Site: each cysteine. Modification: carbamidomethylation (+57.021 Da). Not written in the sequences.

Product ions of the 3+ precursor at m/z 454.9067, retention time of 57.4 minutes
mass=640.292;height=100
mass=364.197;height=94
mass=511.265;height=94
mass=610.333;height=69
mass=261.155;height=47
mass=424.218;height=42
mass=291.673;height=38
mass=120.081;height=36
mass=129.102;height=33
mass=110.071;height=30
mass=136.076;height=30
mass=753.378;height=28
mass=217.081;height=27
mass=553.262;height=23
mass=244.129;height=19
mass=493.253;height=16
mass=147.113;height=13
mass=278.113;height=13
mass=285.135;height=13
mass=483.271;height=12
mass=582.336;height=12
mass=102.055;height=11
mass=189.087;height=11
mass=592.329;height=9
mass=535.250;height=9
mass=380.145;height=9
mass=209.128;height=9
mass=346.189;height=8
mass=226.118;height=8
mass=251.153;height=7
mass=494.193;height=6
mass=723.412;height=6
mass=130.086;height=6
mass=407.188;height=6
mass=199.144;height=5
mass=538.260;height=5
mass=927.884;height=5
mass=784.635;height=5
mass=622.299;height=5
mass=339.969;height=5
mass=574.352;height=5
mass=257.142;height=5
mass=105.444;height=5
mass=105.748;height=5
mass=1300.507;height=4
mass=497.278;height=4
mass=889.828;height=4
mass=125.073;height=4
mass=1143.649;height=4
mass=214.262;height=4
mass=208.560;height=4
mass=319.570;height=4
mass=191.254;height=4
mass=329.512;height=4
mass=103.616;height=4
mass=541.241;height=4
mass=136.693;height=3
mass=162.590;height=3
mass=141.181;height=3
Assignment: (ac)-ALHFVISEYNK
Conf.: 99%
Precursor error: +0.2 ppm
Bond coverage: 8 of 10
Species: Homo sapiens
Measured neutral mass: 1361.698 Da
Residues whose order the peaks leave open: A1-H3
Assigned peaks:
640.292,y_5
364.197,b_3
511.265,b_4
610.333,b_5
261.155,y_2
424.218,y_3
120.081,imm F
129.102,y_1-H2O
110.071,imm H
136.076,imm Y
753.378,y_6
217.081,int SE
553.262,y_4
244.129,y_2-NH3
493.253,b_4-H2O
147.113,y_1
278.113,int YN
285.135,int HF
483.271,a_4
582.336,a_5
102.055,imm E
189.087,int SE-CO
592.329,b_5-H2O
535.250,y_4-H2O
380.145,int SEY
209.128,b_2-H2O
346.189,b_3-H2O
723.412,b_6
130.086,y_1-NH3
407.188,y_3-NH3
199.144,a_2

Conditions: Sample from Homo sapiens. Digestion of the proteins employed trypsin. Fragmentation technique: HCD.